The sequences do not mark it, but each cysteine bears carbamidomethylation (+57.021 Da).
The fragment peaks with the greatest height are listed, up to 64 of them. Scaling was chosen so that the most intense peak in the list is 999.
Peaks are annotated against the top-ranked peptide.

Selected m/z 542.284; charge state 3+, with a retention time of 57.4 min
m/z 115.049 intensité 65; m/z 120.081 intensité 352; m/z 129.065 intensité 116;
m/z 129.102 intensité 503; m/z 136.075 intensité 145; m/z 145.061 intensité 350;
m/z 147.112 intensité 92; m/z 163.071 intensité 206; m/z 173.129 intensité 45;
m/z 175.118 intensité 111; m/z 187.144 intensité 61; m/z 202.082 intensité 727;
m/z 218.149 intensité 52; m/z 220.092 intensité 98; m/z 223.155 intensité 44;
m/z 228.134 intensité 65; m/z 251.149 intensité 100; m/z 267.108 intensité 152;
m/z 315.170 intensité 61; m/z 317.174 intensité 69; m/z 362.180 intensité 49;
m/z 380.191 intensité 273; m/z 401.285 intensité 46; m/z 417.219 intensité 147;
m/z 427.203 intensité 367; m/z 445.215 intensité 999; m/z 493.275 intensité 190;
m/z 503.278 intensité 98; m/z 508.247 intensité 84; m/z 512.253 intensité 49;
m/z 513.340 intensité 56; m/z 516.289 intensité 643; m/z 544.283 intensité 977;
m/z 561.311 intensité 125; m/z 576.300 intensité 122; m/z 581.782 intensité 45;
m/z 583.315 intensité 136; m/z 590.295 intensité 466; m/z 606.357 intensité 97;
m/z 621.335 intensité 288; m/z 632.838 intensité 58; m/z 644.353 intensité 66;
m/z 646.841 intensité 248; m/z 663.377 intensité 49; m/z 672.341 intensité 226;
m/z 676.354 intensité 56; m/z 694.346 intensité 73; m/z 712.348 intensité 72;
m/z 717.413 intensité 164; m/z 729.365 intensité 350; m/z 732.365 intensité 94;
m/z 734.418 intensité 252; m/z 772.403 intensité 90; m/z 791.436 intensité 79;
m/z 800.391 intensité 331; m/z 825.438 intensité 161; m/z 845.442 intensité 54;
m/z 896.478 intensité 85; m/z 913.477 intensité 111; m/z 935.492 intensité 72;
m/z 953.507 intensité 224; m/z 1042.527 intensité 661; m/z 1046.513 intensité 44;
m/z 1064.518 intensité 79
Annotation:
163.071: y2
220.092: y3
583.315: y6
712.348: y7
825.438: y8
896.478: y9
953.507: y10
445.215: b5
544.283: b6
672.341: b7
729.365: b8
800.391: b9
913.477: b10
1042.527: b11
590.295: b12^2
646.841: b13^2
145.061: y2-H2O
202.082: y3-H2O
315.170: y4-H2O
694.346: y7-H2O
935.492: y10-H2O
1064.518: y11-NH3
427.203: b5-H2O
581.782: b12-NH3^2
417.219: a5
516.289: a6
772.403: a9
115.049: GG internal
129.065: GA internal
223.155: HL-CO internal
228.134: VQ internal
251.149: HL internal
267.108: EH internal
362.180: IEH-H2O internal
380.191: IEH internal
493.275: IEHL internal
Peptide call: RSGGSVQGAIEHLLGGS
Certainty: near certain
Lower-ranked matches: nothing close
Molecular formula: C67H113N23O24
Theoretical neutral mass: 1623.8329 Da
Explained intensity: 73%
Bonds covered: 11 of 16
Precursor neutral mass: 1623.830 Da

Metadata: In terms of species, the sample is from Sordaria macrospora. The sample: strain: R19027 (wild type); genotype: wild type; genome: PRJNA391581; material: mycelium; time: 7 days; medium: BMM liquid medium; method: trypsin digestion, pH 8. The protein sample was treated with trypsin for digestion.